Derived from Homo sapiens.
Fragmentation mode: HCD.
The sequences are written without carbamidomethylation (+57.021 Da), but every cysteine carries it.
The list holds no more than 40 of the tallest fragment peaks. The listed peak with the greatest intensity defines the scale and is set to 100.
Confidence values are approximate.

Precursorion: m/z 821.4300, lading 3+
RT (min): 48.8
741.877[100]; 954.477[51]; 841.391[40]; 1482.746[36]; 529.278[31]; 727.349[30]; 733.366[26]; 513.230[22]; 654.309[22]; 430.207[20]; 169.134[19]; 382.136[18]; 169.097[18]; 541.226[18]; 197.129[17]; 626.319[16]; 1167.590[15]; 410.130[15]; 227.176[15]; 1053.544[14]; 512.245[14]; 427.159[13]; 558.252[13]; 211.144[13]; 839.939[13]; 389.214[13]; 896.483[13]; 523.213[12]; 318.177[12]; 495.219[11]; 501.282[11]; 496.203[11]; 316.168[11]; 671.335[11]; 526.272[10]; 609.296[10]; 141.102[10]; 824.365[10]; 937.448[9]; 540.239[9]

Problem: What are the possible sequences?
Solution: AGNSDLILPVPAFNVINGGSHAGNK 0.99

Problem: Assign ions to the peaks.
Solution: {"141.102": "internal PA-CO", "169.097": "internal PA", "169.134": "internal PV-CO", "197.129": "internal PV", "211.144": "internal LP", "227.176": "internal LI", "316.168": "internal PAF", "318.177": "y3", "389.214": "y4", "427.159": "b5-H2O", "430.207": "internal PAFN", "526.272": "y5", "529.278": "internal PAFNV", "540.239": "b6-H2O", "541.226": "b6-NH3", "558.252": "b6", "654.309": "b7-NH3", "671.335": "b7", "727.349": "y8", "733.366": "y15-NH3 2+", "741.877": "y15 2+", "824.365": "y9-NH3", "839.939": "y17 2+", "841.391": "y9", "896.483": "y18 2+", "937.448": "y10-NH3", "954.477": "y10", "1053.544": "y11", "1167.590": "y12", "1482.746": "y15"}

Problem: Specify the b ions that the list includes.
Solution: b6 and b7.

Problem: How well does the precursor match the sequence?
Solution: Calculated m/z 821.4311 implies an error of -1.3 ppm.

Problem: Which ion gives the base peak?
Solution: For m/z 741.877, the assignment is y15 2+: the last 15 residues (PAFNVINGGSHAGNK), charge 2+.

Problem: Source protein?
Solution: Gamma-enolase (ENO2, P09104), residues 138 to 162.